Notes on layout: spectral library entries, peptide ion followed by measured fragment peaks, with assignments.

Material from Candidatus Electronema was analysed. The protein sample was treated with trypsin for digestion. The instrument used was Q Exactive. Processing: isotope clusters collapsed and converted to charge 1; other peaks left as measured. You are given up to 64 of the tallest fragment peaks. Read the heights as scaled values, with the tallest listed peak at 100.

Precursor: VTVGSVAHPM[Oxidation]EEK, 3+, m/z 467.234
173.128 100.0 <a(2)>
110.071 45.7 <H immonium>
649.283 45.3 <y(5)>
585.286 44.9 <y(5)-CH4SO>
128.107 32.8
129.102 26.1 <y(1)-H2O>
201.123 25.3 <b(2)>
362.024 23.3
258.145 20.2 <y(2)-H2O>
136.075 20.1
226.118 15.6 <int(VGS-H2O)>
183.113 15.0 <b(2)-H2O>
147.113 13.9 <y(1)>
130.086 13.8 <y(1)-NH3>
786.340 9.4 <y(6)>
159.113 8.3
432.087 8.1
244.129 8.0 <int(VGS)>
364.023 7.9
209.103 7.0 <int(AH)>
551.270 6.6
424.229 6.2
175.119 5.8
361.025 5.6
102.055 5.4 <E immonium>
237.133 5.4
138.091 5.2
1036.504 5.2 <y(10)-CH4SO>
239.088 5.1
1036.485 4.9
251.126 4.7
157.096 4.6 <int(VG)>
387.188 4.1 <y(3)-H2O>
452.222 3.9
793.375 3.6
276.155 3.4 <y(2)>
224.065 3.4
157.133 3.3
209.139 3.3
315.168 3.2 <int(GSVA)>
550.753 3.1 <y(10)^2>
240.134 3.1
164.118 2.9
857.365 2.8
111.092 2.7
579.938 2.6
235.120 2.5 <int(HP)>
181.096 2.4
101.071 2.4
120.081 2.3
1101.500 2.3
1240.699 2.2
173.113 2.2
600.285 2.2 <y(11)^2>
833.451 2.2
764.392 2.2
155.117 2.1
825.357 2.0
631.276 2.0 <y(5)-H2O>
979.477 1.9 <y(9)-CH4SO>
568.284 1.9
429.195 1.9 <y(7)^2>
112.087 1.9
169.047 1.8
How sure: 0.98

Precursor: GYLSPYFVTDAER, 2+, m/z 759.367
1097.524 100.0 <y(9)>
193.097 76.3 <a(2)>
136.075 68.3 <Y immonium>
837.407 48.5 <y(7)>
375.198 43.1 <y(3)>
221.092 40.2 <b(2)>
1184.554 33.3 <y(10)>
278.113 33.0
233.128 28.8 <int(PY-CO)>
690.340 28.1 <y(6)>
1000.469 28.1 <y(8)>
175.119 25.7 <y(1)>
261.123 23.1 <int(PY)>
591.272 22.8 <y(5)>
201.123 22.3 <int(LS)>
334.175 14.4 <b(3)>
408.191 14.0 <int(PYF)>
391.197 8.8
120.081 8.8 <F immonium>
157.097 6.7 <int(SP-CO)>
1028.502 6.7 <b(9)>
348.154 6.4 <int(SPY)>
289.154 6.3
490.228 6.0 <y(4)>
173.128 5.9 <int(LS-CO)>
185.092 5.7 <int(SP)>
261.087 5.4
129.102 5.4
233.093 5.3
421.207 5.2 <b(4)>
1297.640 4.8 <y(11)>
521.307 4.6
957.464 4.6
403.197 4.2 <b(4)-H2O>
311.139 4.1 <int(YF)>
283.143 3.8 <int(YF-CO)>
374.240 3.8
235.107 3.7
158.092 3.5 <y(1)-NH3>
1166.546 3.4 <y(10)-H2O>
218.150 3.4
147.112 3.3
346.175 3.3 <int(YLS-H2O)>
330.144 3.2 <int(SPY-H2O)>
304.162 3.0 <y(2)>
495.224 3.0 <int(SPYF)>
200.139 2.9
1080.504 2.8 <y(9)-NH3>
185.164 2.7
228.134 2.6
358.174 2.4 <y(3)-NH3>
1079.521 2.4 <y(9)-H2O>
479.265 2.4
219.149 2.4
167.081 2.3 <int(SP-H2O)>
316.168 2.3 <b(3)-H2O>
507.261 2.3 <int(PYFV)>
467.232 2.2
793.361 2.1
723.330 2.1 <int(PYFVTD)>
364.186 2.1 <int(YLS)>
183.113 2.0 <int(LS-H2O)>
574.249 1.8 <y(5)-NH3>
119.049 1.8
How sure: 0.99

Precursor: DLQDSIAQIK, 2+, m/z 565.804
86.097 100.0 <L/I immonium>
201.122 55.5 <a(2)>
120.080 33.8
136.075 23.1
84.044 19.3 <Q-NH3 immonium>
147.112 17.5 <y(1)>
101.071 15.9 <Q immonium>
175.118 14.8
129.102 14.6 <y(1)-H2O>
84.081 13.6 <K-NH3 immonium>
459.291 11.5 <y(4)>
130.086 11.4 <y(1)-NH3>
173.128 10.5
229.117 9.0 <b(2)>
774.432 8.8 <y(7)>
542.324 7.5
200.102 6.5 <int(AQ)>
260.194 6.0 <y(2)>
187.070 5.8
315.201 5.7
244.092 5.6 <int(QD)>
141.101 5.4
183.111 5.3
298.137 5.1 <int(DSI-H2O)>
651.300 5.1
155.081 4.9
88.039 4.8 <a(1)>
110.071 4.8
143.117 4.4
157.132 4.3
212.101 4.2
215.138 4.2
199.179 4.1
659.399 4.0 <y(6)>
371.225 3.9 <y(3)-NH3>
313.185 3.9 <int(IAQ)>
171.112 3.9
183.148 3.9
187.143 3.8
102.055 3.8
885.459 3.7 <y(8)-NH3>
443.242 3.5
155.117 3.4
228.132 3.4
185.164 3.2
197.128 3.2
159.111 2.5
442.744 2.4 <y(8)-H2O^2>
427.180 2.3
227.065 2.2
316.149 2.2 <int(DSI)>
522.264 2.2
173.091 2.1
242.148 2.1 <int(LQ)>
387.182 2.0 <int(DSIA)>
159.075 2.0
286.139 2.0
200.138 1.9
370.242 1.7 <y(3)-H2O>
399.182 1.7
498.222 1.7
187.105 1.7
169.096 1.6
213.085 1.6
How sure: 0.98